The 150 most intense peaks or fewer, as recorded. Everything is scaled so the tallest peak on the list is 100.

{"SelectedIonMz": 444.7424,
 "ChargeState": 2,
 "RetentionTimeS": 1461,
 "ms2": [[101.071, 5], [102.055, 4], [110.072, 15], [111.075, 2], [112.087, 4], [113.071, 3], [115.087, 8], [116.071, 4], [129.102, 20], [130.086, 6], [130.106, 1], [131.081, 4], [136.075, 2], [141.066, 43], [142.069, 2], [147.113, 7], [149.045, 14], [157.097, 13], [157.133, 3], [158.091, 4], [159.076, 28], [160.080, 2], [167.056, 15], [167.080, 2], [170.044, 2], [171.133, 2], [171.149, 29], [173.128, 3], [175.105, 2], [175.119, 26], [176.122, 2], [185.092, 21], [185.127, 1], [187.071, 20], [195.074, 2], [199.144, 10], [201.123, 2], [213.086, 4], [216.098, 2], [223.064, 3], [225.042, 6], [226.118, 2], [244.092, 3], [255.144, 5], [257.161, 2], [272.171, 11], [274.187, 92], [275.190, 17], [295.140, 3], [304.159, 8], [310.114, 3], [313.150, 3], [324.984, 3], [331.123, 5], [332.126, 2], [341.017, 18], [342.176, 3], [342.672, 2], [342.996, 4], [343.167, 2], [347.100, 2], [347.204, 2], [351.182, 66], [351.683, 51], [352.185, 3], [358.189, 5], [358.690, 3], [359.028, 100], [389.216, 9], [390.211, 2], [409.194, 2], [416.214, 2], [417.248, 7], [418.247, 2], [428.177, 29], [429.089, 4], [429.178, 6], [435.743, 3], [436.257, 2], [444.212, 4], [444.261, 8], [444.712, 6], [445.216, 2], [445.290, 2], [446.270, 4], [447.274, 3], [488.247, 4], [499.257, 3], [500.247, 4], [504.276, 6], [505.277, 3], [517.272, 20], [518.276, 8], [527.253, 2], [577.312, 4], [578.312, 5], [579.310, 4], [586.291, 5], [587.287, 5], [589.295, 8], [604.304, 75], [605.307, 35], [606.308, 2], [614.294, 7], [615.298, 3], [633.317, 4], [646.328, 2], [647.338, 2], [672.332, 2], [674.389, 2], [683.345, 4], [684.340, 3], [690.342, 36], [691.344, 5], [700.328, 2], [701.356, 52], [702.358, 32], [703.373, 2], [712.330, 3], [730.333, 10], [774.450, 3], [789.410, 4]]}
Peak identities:
y1: 175.119
y2: 272.171
y4: 488.247
y5: 589.295
y6: 690.342
y7: 789.410
b2: 199.144
y1-NH3: 158.091
y2-NH3: 255.144
y6-H2O: 672.332
a2: 171.149
immonium E: 102.055
immonium R-NH3: 112.087
y1+i: 176.122
y6+i: 691.344
Sequences that fit:
- VVTTSEPR (90%)
Chemical formula: C37H65N11O14
Calculated monoisotopic mass: 887.4712 Da
Precursor mass error: -1.1 ppm
Share of listed intensity explained: 12%
Protein match: Trem-like transcript 4 protein (Treml4, Q3LRV9)
Position in protein: 73-80

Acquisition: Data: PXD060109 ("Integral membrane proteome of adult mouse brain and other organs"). Biological source: Mus musculus. Sample conditions: genotype: wild type; material: spleen; extract: integral membrane fraction (carbonate-extracted); time: adult. Digest: trypsin.